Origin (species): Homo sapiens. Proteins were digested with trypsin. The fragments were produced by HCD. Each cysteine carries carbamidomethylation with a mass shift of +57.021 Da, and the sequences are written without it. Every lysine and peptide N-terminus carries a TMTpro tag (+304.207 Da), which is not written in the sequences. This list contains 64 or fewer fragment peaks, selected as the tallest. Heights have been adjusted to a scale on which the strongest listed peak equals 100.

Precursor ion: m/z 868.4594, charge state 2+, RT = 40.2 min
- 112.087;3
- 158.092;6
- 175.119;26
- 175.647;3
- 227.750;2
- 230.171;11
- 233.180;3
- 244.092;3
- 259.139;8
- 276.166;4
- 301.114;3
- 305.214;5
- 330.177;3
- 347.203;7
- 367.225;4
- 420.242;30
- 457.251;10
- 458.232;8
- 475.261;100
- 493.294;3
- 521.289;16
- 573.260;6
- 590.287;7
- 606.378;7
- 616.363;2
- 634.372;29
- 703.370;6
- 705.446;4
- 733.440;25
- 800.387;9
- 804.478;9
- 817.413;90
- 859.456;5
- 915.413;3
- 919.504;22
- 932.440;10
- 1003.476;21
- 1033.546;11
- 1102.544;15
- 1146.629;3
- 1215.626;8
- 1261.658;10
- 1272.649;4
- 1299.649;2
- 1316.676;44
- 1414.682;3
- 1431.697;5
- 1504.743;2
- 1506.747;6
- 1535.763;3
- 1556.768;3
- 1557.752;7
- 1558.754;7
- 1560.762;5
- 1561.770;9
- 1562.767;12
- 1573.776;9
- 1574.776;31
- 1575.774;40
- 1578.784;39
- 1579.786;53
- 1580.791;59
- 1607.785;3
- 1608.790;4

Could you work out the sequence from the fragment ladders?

The neutral mass is 1734.904 Da for the 2+ precursor at m/z 868.4594.

y ladder, read from the C-terminal end, beginning with water plus a proton (19.018):
y1 175.119: +156.101 = R
y2 276.166: +101.047 = T
y3 347.203: +71.037 = A
y4 475.261: +128.058 = Q
y5 590.287: +115.026 = D
y6 703.370: +113.083 = L/I
y7 817.413: +114.043 = N
y8 932.440: +115.027 = D
y9 1003.476: +71.036 = A
y10 1102.544: +99.068 = V
y11 1215.626: +113.082 = L/I
y12 1316.676: +101.050 = T
Step from the final y ion to the whole peptide (MH+): 419.24 = D with the terminal +304.21

Take a proton (1.007) as the start and read the b series from the N-terminus:
b1 420.242: +419.235 = D with the terminal +304.21
b2 521.289: +101.047 = T
b3 634.372: +113.083 = L/I
b4 733.440: +99.068 = V
b5 804.478: +71.038 = A
b6 919.504: +115.026 = D
b7 1033.546: +114.042 = N
b8 1146.629: +113.083 = L/I
b9 1261.658: +115.029 = D

Answer: the peptide is DTLVADNLDQATR, with calculated mass 1734.907 Da. The ladders do not distinguish L from I.

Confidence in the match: almost certain
Assignments: 112.087 [R-NH3 immonium]; 158.092 [y1-NH3]; 175.119 [y1]; 244.092 [internal DQ]; 259.139 [y2-NH3]; 276.166 [y2]; 301.114 [internal ADN]; 305.214 [cleaved tag]; 330.177 [y3-NH3]; 347.203 [y3]; 420.242 [b1]; 457.251 [y4-H2O]; 458.232 [y4-NH3]; 475.261 [y4]; 493.294 [a2]; 521.289 [b2]; 573.260 [y5-NH3]; 590.287 [y5]; 606.378 [a3]; 616.363 [b3-H2O]; 634.372 [b3]; 703.370 [y6]; 705.446 [a4]; 733.440 [b4]; 800.387 [y7-NH3]; 804.478 [b5]; 817.413 [y7]; 859.456 [precursor-H2O²⁺]; 915.413 [y8-NH3]; 919.504 [b6]; 932.440 [y8]; 1003.476 [y9]; 1033.546 [b7]; 1102.544 [y10]; 1146.629 [b8]; 1215.626 [y11]; 1261.658 [b9]; 1299.649 [y12-NH3]; 1316.676 [y12]